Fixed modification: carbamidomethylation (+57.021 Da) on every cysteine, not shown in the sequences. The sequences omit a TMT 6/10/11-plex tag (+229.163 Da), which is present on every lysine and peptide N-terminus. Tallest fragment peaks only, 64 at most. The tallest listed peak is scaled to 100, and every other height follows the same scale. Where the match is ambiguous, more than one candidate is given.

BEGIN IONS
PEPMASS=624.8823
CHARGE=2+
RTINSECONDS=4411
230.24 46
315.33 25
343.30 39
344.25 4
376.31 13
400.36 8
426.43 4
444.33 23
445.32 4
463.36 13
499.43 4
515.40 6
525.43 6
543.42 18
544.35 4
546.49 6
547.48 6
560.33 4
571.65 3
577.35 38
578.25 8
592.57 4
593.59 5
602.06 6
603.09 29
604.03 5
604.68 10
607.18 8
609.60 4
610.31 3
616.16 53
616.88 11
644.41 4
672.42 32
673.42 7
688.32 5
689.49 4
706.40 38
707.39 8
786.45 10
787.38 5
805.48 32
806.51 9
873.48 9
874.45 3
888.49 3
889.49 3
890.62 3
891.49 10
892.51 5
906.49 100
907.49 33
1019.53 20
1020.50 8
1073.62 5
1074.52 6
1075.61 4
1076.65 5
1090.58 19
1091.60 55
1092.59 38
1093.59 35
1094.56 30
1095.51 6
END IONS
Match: ITVENSK
Confidence in the match: confident
PTMs: only the fixed ones
Precursor mass error: +0.8 ppm
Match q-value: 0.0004
Protein: Toll-like receptor 2 (TLR2, O60603)
Protein positions: 341-347
Protein's organism: Homo sapiens
Precursor neutral mass: 1247.750 Da
Residues whose order the peaks leave open: none
Annotated peaks:
| m/z | ion |
|---|---|
| 376.31 | y1 +K |
| 463.36 | y2 +S |
| 577.35 | y3 +N |
| 706.40 | y4 +E |
| 805.48 | y5 +V |
| 906.49 | y6 +T |
| 343.30 | b1 +I |
| 444.33 | b2 +T |
| 543.42 | b3 +V |
| 672.42 | b4 +E |
| 786.45 | b5 +N |
| 873.48 | b6 +S |
| 560.33 | y3-NH3 |
| 688.32 | y4-H2O |
| 888.49 | y6-H2O |
| 889.49 | y6-NH3 |
| 426.43 | b2-H2O |
| 525.43 | b3-H2O |
| 315.33 | a1 |
| 515.40 | a3 |
| 644.41 | a4 |
| 616.16 | precursor-H2O 2+ |
| 544.35 | b3 isotope |
| 578.25 | y3 isotope |
| 673.42 | b4 isotope |
| 707.39 | y4 isotope |
| 806.51 | y5 isotope |
| 874.45 | b6 isotope |
| 907.49 | y6 isotope |

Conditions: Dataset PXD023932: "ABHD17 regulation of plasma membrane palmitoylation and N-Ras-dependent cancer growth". The sample material stems from Homo sapiens. Recorded for this sample: strain: OCI-AML3; material: cells. Peptides were generated by digestion with trypsin. MS2 fragmentation method: CID. Expect fragment mass errors of up to 0.5 m/z.